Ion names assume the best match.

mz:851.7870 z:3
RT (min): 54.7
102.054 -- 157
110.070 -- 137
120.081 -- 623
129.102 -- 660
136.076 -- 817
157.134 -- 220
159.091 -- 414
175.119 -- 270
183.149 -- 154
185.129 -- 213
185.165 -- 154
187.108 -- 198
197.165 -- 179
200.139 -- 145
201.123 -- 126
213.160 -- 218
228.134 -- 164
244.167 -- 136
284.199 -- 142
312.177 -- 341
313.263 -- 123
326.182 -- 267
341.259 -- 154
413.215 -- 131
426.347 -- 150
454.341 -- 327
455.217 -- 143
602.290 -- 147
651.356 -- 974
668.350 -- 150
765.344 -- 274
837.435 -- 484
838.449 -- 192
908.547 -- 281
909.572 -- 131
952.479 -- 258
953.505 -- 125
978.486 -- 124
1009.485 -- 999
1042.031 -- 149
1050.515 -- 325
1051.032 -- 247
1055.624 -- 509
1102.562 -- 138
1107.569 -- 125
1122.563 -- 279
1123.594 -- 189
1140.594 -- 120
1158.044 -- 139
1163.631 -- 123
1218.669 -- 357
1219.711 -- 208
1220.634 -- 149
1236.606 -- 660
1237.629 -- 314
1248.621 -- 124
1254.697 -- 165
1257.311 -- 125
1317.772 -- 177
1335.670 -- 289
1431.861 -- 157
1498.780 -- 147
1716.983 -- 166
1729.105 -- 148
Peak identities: 175.119 = y_1+ +R, 312.177 = y_2+ +H, 651.356 = y_5+ +PLE, 326.182 = y_5++, 837.435 = y_6+ +W, 952.479 = y_7+ +D, 1009.485 = y_8+ +G, 1122.563 = y_9+ +L, 1236.606 = y_10+ +N, 1335.670 = y_11+ +V, 668.350 = y_11++, 1050.515 = y_17++, 341.259 = b_3+ +KVL, 454.341 = b_4+ +L, 908.547 = b_8+, 1055.624 = b_9+ +F, 1218.669 = b_10+ +Y, 313.263 = a_3+, 185.165 = int(VL-CO), 200.139 = int(NL-CO), 213.160 = int(VL), 228.134 = int(NL), 765.344 = int(PDLEFY), 102.054 = Imm-E, 110.070 = Imm-H, 120.081 = Imm-F, 136.076 = Imm-Y, 159.091 = Imm-W
Possible sequences:
1. KVLLPDLEFYVNLGDWPLEHR - 99%
Modifications: none
Calculated monoisotopic mass: 2552.3427 Da
Precursor mass error: -1.4 ppm
Bond coverage: 13 of 20
Source protein: Protein O-glucosyltransferase 3 (POGLUT3, Q7Z4H8)
Protein positions: 228-248

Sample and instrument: Material from Homo sapiens was analysed. Digested with trypsin. Fragmentation was carried out by HCD.